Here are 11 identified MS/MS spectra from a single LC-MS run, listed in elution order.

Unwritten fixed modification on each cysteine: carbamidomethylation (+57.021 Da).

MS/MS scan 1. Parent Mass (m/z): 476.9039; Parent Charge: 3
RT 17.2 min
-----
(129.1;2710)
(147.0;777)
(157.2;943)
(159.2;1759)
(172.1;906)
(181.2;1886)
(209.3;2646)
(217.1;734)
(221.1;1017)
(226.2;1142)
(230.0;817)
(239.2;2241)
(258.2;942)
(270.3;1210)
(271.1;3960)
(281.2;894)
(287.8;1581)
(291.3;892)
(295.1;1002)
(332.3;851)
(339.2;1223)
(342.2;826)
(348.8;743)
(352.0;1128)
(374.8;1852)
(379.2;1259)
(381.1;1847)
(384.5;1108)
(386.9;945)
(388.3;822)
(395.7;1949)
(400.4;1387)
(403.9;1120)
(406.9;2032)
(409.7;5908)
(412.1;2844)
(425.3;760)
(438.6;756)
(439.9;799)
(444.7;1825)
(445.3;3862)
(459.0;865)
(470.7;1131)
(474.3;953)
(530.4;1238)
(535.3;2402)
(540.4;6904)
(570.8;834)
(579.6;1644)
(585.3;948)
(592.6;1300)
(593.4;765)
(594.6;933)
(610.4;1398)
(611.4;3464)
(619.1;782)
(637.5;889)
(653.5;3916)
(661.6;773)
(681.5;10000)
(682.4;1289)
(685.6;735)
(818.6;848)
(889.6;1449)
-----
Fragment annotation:
681.5	b7+
540.4	y5+
409.7	b8++
271.1	y2+
445.3	b9++
611.4	y6+
374.8	y7++
889.6	b9+
610.4	b6+
682.4	b7+ iso1
818.6	b8+
342.2	y3+
Potential peptides: {"RAPSPTAHAPTAHD": "99%"}

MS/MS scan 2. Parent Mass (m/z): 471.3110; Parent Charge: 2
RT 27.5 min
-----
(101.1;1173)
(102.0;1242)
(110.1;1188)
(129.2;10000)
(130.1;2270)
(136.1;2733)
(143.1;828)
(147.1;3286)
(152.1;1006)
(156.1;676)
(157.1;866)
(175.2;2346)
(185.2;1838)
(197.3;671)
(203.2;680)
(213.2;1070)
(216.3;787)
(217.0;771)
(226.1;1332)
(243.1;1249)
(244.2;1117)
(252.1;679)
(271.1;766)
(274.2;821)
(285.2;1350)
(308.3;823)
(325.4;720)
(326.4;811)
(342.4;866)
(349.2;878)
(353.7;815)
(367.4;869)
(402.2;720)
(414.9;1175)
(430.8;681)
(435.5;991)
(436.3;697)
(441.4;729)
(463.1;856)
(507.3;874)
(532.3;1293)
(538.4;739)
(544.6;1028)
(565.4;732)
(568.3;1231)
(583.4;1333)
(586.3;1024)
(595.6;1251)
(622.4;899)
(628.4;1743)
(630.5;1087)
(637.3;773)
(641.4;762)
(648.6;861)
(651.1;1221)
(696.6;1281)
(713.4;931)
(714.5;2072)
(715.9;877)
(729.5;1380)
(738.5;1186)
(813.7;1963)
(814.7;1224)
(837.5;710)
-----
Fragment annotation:
129.2	y1-H2O+
147.1	y1+
714.5	y7+
813.7	y8+
285.2	b3+
583.4	b6+
696.6	b7+
814.7	y8+ iso1
101.1	a1+
342.4	y3-NH3+
565.4	b6-H2O+
Potential peptides: {"KVGNAILVK": "99%"}

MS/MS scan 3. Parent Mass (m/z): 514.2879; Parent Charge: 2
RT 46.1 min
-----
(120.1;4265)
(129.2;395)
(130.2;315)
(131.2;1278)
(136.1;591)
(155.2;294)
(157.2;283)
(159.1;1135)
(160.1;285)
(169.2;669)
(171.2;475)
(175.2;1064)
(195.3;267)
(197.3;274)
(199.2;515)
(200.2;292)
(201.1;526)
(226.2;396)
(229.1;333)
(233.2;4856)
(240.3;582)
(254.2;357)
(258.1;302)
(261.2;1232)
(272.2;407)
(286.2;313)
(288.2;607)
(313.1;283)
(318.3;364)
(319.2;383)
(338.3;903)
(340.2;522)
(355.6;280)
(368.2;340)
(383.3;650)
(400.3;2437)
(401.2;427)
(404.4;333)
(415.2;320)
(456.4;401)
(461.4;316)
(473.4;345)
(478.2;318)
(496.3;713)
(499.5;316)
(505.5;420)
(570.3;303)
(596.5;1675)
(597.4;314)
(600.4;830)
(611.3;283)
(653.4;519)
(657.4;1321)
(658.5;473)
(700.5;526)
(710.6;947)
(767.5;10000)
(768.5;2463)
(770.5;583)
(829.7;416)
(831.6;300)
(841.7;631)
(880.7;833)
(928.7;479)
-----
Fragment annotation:
767.5	y8+
233.2	a2+
768.5	y8+ iso1
400.3	y3+
596.5	y5+
261.2	b2+
175.2	y1+
710.6	y7+
880.7	y9+
600.4	a7+
383.3	y3-NH3+
653.4	y6+
401.2	y3+ iso1
318.3	b3+
404.4	a5+
499.5	y4+
597.4	y5+ iso1
286.2	y2-NH3+
157.2	y1-H2O+
Potential peptides: {"FLGGGPVPQR": "99%"}

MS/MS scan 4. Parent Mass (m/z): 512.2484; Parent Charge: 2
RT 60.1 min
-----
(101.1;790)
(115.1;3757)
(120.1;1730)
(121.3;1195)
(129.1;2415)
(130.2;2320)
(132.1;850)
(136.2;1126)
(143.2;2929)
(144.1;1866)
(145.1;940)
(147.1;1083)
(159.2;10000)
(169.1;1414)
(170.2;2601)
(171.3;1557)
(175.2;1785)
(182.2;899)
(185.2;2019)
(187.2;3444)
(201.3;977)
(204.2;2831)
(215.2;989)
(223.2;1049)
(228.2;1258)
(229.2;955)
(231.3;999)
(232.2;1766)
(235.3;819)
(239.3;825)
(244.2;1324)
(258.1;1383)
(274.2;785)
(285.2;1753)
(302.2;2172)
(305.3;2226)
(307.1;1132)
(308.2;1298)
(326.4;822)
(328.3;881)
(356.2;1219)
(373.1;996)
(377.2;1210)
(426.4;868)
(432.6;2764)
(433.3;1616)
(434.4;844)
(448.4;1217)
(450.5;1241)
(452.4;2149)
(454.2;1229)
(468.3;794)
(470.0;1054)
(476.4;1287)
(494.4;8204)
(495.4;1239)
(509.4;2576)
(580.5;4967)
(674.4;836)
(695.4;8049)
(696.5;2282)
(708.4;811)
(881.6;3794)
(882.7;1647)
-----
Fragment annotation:
159.2	immonium W
695.4	y7+
580.5	y6+
881.6	y8+
115.1	a2+
143.2	b2+
204.2	y2+
509.4	y5+
696.5	y7+ iso1
305.3	y3+
452.4	y4+
120.1	immonium F
882.7	y8+ iso1
147.1	y1+
Potential peptides: {"AAWDAGFTGK": "99%"}

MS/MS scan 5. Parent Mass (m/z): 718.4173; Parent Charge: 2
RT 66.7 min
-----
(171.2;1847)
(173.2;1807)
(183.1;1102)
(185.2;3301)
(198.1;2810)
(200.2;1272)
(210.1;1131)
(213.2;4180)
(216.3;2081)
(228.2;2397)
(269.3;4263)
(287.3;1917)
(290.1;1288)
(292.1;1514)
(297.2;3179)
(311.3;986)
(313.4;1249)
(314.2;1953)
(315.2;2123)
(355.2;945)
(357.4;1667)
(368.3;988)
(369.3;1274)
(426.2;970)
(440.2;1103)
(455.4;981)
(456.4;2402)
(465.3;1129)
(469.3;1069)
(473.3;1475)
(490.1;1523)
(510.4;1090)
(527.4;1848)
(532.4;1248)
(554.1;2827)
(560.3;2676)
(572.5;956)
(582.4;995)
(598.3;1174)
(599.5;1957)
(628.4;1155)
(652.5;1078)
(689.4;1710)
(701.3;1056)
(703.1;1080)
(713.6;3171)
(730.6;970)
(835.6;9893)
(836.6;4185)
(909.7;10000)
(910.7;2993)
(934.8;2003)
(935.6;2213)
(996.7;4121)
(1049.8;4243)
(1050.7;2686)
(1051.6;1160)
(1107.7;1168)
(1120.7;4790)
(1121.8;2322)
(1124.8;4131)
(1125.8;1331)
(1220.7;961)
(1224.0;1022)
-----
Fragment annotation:
909.7	y9+
213.2	b2+
1124.8	y11+
996.7	y10+
185.2	a2+
713.6	y7+
910.7	y9+ iso1
456.4	y4+
527.4	y5+ or b5+
357.4	y7++
1125.8	y11+ iso1
510.4	b5-NH3+
455.4	y9++
Potential peptides: {"VLVQSPVDAAPLAR": "99%"}

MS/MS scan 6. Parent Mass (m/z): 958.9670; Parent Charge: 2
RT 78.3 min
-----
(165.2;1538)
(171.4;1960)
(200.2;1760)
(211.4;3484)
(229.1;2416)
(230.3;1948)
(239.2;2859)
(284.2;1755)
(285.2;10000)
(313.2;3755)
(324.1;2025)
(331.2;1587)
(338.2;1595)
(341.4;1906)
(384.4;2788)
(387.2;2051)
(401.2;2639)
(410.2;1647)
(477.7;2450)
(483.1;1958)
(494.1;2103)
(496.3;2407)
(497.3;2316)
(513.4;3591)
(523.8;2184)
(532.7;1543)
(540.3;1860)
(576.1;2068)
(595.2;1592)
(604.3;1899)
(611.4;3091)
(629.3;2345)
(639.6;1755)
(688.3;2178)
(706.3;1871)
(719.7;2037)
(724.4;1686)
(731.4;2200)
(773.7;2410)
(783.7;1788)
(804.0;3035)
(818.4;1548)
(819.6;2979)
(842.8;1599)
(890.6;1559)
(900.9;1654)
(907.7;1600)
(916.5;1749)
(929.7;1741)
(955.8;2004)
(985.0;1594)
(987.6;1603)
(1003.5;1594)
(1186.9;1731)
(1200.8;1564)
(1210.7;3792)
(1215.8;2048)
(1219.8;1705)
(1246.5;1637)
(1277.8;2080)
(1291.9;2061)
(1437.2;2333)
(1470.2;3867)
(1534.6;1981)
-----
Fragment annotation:
285.2	b3+
1210.7	y12+
384.4	b4+
200.2	y2-H2O+
331.2	y3+
Potential peptides: {"GVQVPLIGGDGM[+15.9949]DSDELAK": "90%"}

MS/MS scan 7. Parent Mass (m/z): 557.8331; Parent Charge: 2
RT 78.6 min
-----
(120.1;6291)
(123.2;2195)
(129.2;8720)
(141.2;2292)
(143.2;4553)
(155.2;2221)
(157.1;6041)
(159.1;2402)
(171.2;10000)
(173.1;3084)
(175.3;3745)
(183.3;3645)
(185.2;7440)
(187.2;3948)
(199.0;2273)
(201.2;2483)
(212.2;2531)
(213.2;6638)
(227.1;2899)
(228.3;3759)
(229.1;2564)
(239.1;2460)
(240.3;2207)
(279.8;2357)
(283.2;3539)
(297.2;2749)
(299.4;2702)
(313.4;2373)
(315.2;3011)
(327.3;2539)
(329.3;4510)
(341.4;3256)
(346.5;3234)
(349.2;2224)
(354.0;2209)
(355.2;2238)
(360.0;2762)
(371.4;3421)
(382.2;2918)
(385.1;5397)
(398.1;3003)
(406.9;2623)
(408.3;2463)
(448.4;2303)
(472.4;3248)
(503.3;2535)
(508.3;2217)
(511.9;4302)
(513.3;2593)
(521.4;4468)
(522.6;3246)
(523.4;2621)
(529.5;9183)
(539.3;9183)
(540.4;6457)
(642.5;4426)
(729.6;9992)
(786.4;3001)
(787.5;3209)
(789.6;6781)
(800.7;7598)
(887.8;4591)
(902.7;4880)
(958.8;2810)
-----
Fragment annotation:
729.6	y7+
529.5	y5+
129.2	a2+
800.7	y8+
157.1	b2+
887.8	y9+
642.5	y6+
228.3	b3+
175.3	y1+
472.4	y4+
315.2	b4+
958.8	y10+
297.2	b4-H2O+
Potential peptides: {"GVASASLGALLR": "99%"}

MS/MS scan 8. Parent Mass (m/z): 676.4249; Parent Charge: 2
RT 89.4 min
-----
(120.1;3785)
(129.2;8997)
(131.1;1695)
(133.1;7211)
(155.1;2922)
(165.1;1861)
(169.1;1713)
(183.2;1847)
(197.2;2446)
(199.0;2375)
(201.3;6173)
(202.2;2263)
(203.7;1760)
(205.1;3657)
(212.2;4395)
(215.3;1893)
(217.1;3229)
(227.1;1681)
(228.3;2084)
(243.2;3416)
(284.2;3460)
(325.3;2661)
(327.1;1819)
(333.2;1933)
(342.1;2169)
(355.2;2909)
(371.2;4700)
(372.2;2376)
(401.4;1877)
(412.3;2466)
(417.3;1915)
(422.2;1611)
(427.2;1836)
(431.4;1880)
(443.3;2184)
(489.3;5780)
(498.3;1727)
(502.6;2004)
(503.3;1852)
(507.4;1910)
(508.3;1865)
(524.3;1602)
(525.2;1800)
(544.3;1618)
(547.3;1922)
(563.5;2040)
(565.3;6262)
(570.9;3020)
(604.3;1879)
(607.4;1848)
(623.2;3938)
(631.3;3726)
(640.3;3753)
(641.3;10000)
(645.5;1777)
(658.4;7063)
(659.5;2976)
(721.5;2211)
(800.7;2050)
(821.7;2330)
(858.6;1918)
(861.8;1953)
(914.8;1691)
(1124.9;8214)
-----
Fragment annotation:
1124.9	y11+
658.4	y6+
623.2	b6+
659.5	y6+ iso1
325.3	b3+
228.3	b2+
800.7	y8+
422.2	b4-NH3+
524.3	a5+
Potential peptides: {"KVPNLAALLTVGR": "90%"}

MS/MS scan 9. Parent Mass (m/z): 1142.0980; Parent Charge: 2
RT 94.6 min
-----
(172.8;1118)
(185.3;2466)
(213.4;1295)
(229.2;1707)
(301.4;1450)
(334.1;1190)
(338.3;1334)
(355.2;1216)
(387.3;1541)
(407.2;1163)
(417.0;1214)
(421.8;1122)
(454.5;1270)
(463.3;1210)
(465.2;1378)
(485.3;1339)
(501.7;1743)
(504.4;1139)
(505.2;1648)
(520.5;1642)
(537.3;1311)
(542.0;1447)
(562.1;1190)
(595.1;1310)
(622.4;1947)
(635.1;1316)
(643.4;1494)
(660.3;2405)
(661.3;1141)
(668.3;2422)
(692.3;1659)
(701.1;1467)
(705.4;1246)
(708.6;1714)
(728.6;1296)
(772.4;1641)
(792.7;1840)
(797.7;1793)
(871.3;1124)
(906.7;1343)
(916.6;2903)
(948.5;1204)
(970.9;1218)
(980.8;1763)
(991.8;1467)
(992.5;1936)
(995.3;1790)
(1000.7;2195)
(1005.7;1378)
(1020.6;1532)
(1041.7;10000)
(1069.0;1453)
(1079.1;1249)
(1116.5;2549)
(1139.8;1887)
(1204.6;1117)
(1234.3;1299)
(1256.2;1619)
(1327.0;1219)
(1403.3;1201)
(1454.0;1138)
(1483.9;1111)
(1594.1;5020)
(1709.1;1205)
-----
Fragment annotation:
1041.7	y10+
1594.1	y16+
797.7	y16++
772.4	y7+
1327.0	y13+
1709.1	y17+
334.1	b3+
562.1	y11-H2O++ or y5+
504.4	b5+
Potential peptides: {"AVYGLADPGLADVPATPLTENAK": "90%"}

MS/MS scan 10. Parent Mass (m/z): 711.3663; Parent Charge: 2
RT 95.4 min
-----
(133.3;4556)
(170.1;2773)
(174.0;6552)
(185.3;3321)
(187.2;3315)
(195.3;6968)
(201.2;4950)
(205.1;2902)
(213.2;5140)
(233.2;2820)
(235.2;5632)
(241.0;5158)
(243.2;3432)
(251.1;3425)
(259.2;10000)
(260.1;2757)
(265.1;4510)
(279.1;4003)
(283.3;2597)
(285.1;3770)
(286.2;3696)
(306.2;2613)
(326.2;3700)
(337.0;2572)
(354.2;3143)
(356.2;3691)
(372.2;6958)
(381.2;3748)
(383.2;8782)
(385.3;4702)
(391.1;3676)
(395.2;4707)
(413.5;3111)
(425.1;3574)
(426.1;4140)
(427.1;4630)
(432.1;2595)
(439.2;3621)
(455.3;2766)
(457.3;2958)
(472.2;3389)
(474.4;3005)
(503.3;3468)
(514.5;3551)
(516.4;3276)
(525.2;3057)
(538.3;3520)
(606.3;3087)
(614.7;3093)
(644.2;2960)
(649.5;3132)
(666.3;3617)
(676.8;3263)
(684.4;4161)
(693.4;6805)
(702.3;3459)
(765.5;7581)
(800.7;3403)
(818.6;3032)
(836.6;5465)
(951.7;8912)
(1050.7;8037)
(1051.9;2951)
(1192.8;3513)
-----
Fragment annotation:
259.2	b2+
951.7	y8+
1050.7	y9+
765.5	y6+
372.2	b3+
836.6	y7+
538.3	y4+
702.3	p-H2O++
354.2	b3-H2O+
Potential peptides: {"EEIVDAVQSYLR": "99%"}

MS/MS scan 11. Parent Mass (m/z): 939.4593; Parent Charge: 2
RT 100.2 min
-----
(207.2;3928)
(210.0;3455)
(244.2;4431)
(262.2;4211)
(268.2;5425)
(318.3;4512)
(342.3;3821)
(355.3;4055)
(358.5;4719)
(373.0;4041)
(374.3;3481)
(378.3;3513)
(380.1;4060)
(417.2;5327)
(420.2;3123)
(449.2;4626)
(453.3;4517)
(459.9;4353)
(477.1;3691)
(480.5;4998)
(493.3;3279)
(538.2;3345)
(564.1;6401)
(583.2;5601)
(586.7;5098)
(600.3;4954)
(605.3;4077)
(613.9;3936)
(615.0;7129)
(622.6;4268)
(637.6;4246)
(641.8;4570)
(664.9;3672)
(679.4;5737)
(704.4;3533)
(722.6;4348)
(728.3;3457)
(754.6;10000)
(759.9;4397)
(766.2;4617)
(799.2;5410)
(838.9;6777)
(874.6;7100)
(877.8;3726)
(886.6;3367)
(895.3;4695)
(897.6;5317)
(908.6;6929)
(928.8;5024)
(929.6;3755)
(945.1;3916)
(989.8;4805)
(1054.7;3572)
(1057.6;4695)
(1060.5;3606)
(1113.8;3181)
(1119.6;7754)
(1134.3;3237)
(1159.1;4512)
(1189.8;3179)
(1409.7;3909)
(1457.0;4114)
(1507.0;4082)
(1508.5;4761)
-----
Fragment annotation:
1119.6	b10+
874.6	y8+
989.8	y9+
1507.0	y14+
1409.7	y13+
1060.5	y10+
1189.8	y11+
Potential peptides: {"LEEPGYEADDVIASLTR": "90%"}

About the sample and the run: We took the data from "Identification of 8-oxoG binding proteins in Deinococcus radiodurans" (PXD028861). Species of origin: Deinococcus radiodurans R1 = ATCC 13939 = DSM 20539. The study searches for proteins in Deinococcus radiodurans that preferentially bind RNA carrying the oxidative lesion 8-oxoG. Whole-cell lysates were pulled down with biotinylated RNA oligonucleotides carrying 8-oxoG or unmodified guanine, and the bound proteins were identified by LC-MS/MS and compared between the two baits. Lysates were pulled down with biotinylated 8-oxoG or unmodified 24-mer RNA on streptavidin beads and eluted with high salt. The eluate was run briefly into SDS-PAGE and digested with trypsin in-gel. LC-MS/MS on Orbitrap, with Sequest HT spectral counting. Sample details: strain: R1 (ATCC 13939); material: whole-cell lysate; genotype: wild type; treatment: 8-oxoG-modified RNA bait; medium: TGY; time: harvested at OD600 0.8; extract: RNA affinity pull-down eluate. Digestion was done with trypsin. How were the ions fragmented? By HCD. Fragment tolerance: 0.5 m/z.